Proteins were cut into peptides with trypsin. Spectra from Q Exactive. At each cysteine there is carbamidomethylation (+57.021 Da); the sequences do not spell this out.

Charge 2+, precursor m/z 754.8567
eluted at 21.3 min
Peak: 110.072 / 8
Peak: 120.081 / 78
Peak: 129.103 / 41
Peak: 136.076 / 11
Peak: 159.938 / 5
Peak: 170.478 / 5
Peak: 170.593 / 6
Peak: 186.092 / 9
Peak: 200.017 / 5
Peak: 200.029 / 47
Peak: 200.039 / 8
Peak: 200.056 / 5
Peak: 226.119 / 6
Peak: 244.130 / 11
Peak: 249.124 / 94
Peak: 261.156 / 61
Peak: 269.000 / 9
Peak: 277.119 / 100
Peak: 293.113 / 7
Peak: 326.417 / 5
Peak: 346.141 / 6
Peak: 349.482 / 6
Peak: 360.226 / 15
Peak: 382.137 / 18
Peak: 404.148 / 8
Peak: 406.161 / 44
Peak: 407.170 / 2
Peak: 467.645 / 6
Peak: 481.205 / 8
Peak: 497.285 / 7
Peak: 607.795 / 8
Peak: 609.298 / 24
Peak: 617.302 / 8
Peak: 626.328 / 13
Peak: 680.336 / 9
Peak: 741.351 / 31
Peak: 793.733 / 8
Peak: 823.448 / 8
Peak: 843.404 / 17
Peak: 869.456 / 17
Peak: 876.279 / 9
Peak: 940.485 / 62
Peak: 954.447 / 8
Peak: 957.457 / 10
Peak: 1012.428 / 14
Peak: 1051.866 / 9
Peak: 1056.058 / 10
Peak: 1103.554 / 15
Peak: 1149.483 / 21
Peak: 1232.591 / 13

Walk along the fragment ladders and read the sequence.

The 2+ precursor at m/z 754.8567 corresponds to a neutral mass of 1507.699 Da.

Reading the y ions from the C-terminus, with water plus a proton (19.018) as the start:
y2 261.156: +242.138 = a gap consistent with E + L/I, or K + N
y3 360.226: +99.070 = V
y4 497.285: +137.059 = H
y5 626.328: +129.043 = E
y6 741.351: +115.023 = D
y7 869.456: +128.105 = K
y8 940.485: +71.029 = A
y9 1103.554: +163.069 = Y
y10 1232.591: +129.037 = E
Last y -> MH+ (whole peptide): 276.12 = a gap consistent with E + F

The b series is read from the N-terminus and starts from a proton (1.007):
b2 277.119: +276.112 = a gap consistent with E + F
b3 406.161: +129.042 = E
b 1012.428: +606.267 = an unread stretch
b 1149.483: +137.055 = H
Subtracting water and the last b ion from MH+: 341.21 = an unread stretch

Sequence with mass gaps: <276.112>EYAKDEHV<242.138>.

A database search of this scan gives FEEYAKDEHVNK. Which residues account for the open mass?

276.112 = FE (calculated 276.111)
242.138 = NK (calculated 242.138)
Calculated mass 1507.694 Da; observed 1507.699 Da.

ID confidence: confident
Labelled peaks: 277.119 = b2 | 249.124 = a2 | 120.081 = immonium F | 940.485 = y8 | 261.156 = y2 | 406.161 = b3 | 129.103 = y1-H2O | 741.351 = y6 | 609.298 = y5-NH3 | 1149.483 = b9 | 382.137 = internal-DEH | 869.456 = y7 | 1103.554 = y9 | 360.226 = y3 | 1012.428 = b8 | 626.328 = y5 | 1232.591 = y10 | 244.130 = y2-NH3 | 136.076 = immonium Y | 110.072 = immonium H | 481.205 = internal-DEHV | 607.795 = y10-H2O(2+) | 497.285 = y4 | 293.113 = internal-EY